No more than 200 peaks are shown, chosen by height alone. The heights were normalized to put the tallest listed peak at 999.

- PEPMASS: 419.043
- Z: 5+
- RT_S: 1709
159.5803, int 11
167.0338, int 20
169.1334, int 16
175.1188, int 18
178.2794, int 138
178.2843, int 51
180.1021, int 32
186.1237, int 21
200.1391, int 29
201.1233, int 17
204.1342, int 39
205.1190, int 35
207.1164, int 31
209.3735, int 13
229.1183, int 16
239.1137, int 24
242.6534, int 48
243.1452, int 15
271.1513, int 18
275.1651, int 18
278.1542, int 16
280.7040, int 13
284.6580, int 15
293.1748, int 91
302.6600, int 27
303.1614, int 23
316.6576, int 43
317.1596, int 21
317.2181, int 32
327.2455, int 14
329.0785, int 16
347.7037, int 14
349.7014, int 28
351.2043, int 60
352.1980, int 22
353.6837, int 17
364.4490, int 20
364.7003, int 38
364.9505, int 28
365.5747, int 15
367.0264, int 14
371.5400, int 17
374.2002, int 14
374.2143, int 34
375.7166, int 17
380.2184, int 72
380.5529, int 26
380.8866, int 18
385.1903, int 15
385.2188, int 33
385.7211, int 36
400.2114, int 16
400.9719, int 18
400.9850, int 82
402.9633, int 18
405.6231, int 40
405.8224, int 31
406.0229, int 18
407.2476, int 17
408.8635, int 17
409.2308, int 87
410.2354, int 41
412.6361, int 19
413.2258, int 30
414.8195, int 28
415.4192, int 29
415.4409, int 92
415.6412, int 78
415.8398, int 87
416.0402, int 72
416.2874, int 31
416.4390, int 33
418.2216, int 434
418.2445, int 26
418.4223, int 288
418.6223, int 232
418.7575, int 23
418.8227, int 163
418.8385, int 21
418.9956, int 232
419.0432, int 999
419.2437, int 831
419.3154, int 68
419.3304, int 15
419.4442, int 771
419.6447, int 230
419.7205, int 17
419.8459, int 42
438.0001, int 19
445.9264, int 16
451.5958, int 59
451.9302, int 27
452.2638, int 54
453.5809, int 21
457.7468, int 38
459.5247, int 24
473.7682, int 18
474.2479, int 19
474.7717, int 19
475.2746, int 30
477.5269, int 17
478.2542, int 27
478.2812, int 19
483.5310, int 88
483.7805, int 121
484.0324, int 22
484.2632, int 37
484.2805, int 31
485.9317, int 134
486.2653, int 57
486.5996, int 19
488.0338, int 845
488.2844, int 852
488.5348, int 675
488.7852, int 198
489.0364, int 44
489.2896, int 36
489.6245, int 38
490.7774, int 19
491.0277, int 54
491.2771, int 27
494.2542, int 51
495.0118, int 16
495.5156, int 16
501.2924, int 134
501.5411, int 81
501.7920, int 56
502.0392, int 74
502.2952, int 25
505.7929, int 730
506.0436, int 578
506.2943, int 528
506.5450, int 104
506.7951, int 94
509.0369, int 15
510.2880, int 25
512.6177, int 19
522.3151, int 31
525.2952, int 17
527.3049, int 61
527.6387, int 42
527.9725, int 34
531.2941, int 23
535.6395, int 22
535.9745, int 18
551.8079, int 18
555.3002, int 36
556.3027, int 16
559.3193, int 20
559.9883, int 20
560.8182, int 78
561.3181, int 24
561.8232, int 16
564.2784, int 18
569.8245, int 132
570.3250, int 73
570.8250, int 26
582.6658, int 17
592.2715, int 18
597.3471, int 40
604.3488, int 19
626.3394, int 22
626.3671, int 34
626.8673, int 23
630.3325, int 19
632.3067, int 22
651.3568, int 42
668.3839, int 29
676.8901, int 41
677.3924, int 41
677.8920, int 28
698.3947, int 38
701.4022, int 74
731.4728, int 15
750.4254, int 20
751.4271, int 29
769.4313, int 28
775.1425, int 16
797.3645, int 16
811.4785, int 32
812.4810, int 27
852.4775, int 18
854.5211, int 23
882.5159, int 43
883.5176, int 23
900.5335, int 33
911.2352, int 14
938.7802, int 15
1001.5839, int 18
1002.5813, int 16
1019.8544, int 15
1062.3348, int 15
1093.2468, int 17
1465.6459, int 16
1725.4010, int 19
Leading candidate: AANRVNITIHTAKPGMVIGK
Match confidence: 0.99
Modifications: none; Molecular formula: C91H159N29O25S; Calculated monoisotopic mass: 2090.1783 Da; Share of listed intensity explained: 32%; Cleavages seen: 13 of 19; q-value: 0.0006; Protein's organism: Bacillus subtilis; Order taken from the database: A1-R4, A12-K13, G15-M16, G19-K20
Assigned peaks:
204.1342 → y2
317.2181 → y3
416.2874 → y4
604.3488 → y6
701.4022 → y7
351.2043 → y7^2+
900.5335 → y9
1001.5839 → y10
501.2924 → y10^2+
569.8245 → y11^2+
380.2184 → y11^3+
626.3671 → y12^2+
676.8901 → y13^2+
451.5958 → y13^3+
527.3049 → y15^3+
413.2258 → b4
207.1164 → b4^2+
626.3394 → b6
186.1237 → y2-H2O
560.8182 → y11-H2O^2+
239.1137 → b3-H2O
415.4409 → precursor-H2O^5+
415.6412 → precursor-NH3^5+
419.0432 → precursor^5+
380.5529 → y11^3+ M+1
380.8866 → y11^3+ M+2
415.8398 → precursor-NH3^5+ M+1
416.0402 → precursor-NH3^5+ M+2
419.2437 → precursor^5+ M+1
419.4442 → precursor^5+ M+2
419.6447 → precursor^5+ M+3
451.9302 → y13^3+ M+1
501.7920 → y10^2+ M+1
502.2952 → y10^2+ M+2
527.6387 → y15^3+ M+1
527.9725 → y15^3+ M+2
561.3181 → y11-H2O^2+ M+1
561.8232 → y11-H2O^2+ M+2
570.3250 → y11^2+ M+1
570.8250 → y11^2+ M+2
626.8673 → y12^2+ M+1
677.3924 → y13^2+ M+1
677.8920 → y13^2+ M+2
1002.5813 → y10 M+1

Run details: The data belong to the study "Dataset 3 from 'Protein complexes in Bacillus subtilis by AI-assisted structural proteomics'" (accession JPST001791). Source species: Bacillus subtilis subsp. subtilis str. 168. Experimental condition: strain: 168; material: cells, soluble proteome; treatment: in-cell crosslinking with DSSO; extract: crosslinked peptides enriched by cation exchange and size exclusion chromatography. The digestion used trypsin. MS instrument: Orbitrap Fusion Lumos.